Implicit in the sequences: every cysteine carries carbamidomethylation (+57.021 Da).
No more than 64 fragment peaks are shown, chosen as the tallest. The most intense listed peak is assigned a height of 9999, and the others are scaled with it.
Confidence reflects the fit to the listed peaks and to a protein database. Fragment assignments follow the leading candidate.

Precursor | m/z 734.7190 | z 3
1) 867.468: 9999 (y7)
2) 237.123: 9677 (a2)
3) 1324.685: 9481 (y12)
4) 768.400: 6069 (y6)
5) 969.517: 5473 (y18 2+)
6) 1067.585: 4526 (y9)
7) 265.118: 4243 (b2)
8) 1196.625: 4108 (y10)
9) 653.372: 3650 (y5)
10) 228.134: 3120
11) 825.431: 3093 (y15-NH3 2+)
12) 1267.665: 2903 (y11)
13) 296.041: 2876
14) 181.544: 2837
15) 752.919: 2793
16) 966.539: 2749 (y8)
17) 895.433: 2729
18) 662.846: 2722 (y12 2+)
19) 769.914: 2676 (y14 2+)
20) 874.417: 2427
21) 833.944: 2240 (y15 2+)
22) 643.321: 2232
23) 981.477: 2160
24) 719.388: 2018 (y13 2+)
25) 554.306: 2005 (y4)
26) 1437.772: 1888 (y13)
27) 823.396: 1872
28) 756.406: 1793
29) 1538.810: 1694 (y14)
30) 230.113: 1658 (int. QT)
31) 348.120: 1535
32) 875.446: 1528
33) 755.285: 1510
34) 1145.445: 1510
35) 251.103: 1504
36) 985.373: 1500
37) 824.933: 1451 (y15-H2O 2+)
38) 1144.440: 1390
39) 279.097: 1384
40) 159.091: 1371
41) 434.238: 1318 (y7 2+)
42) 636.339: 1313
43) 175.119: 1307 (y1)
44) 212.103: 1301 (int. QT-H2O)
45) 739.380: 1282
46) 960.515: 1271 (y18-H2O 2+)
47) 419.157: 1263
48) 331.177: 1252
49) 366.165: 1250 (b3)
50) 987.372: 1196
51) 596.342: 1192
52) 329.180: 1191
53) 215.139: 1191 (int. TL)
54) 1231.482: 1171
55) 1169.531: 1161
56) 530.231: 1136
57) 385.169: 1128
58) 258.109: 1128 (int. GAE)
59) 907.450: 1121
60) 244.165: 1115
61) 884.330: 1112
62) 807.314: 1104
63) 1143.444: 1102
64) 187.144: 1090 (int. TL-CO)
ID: TYTGLQTLGAETVVDVELHR (0.99)
Modifications: none
Theoretical neutral mass: 2201.1328 Da
Precursor mass error: +1.1 ppm
Backbone bonds with an ion: 15 of 19
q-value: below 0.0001
Species: Homo sapiens

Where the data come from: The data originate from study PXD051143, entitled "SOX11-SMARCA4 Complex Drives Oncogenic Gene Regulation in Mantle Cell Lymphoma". The sample under study is from Homo sapiens. Recorded for this sample: strain: JVM2; material: nuclear protein extract; genotype: BioID2 only (control); treatment: doxycycline 0.1 ug/mL and biotin 50 uM; time: 24 h; extract: streptavidin pull-down of biotinylated proteins. Proteolysis: trypsin. Run on Orbitrap Fusion Lumos, fragmented with HCD.